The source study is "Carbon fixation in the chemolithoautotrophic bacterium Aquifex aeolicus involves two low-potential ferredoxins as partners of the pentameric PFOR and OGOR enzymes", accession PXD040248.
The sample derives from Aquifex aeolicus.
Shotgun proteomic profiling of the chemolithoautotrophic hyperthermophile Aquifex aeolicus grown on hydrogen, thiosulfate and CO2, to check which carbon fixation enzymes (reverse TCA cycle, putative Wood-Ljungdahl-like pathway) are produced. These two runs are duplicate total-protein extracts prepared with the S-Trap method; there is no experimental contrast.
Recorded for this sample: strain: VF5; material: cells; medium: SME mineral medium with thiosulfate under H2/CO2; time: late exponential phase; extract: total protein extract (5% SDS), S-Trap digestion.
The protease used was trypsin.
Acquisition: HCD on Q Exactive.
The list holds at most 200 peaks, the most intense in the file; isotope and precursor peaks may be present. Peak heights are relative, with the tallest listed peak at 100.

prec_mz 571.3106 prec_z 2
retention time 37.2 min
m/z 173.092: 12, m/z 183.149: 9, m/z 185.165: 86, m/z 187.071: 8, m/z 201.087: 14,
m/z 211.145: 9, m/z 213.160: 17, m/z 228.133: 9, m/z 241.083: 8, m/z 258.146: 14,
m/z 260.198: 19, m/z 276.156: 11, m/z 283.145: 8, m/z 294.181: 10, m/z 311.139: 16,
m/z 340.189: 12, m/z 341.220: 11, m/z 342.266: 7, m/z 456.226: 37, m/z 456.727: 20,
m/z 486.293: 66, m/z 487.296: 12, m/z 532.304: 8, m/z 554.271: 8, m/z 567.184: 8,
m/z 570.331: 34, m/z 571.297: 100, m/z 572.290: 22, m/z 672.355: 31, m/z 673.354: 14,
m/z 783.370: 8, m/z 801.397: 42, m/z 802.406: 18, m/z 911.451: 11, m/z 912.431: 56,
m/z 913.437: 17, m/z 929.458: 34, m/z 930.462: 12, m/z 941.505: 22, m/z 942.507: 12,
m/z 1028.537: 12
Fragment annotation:
183.149,PI-CO internal
185.165,a2
187.071,EG internal
211.145,PI internal
213.160,b2
228.133,VQ internal
258.146,y2-H2O
276.156,y2
340.189,EPI internal
341.220,b3
456.226,y8-H2O 2+
456.727,y8-H2O 2+ 13C
486.293,y4
487.296,y4 13C
672.355,y6
673.354,y6 13C
801.397,y7
802.406,y7 13C
911.451,y8-H2O
912.431,y8-NH3
913.437,y8-NH3 13C
929.458,y8
930.462,y8 13C
1028.537,y9
Suggested sequence: IVQEGEPIEK
Confidence: almost certain
Could also be: none
Molecular formula: C50H84N12O18; Monoisotopic mass: 1140.6027 Da; Error: +3.5 ppm; Backbone bonds with an ion: 6 of 9; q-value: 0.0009; Protein: Small ribosomal subunit protein bS21 (rpsU, O67028); Protein positions: 5-14; Protein's organism: Aquifex aeolicus; Termini: one end was not made by the enzyme; Stretches of unproven order: G5-E6, P7-I8, E9-K10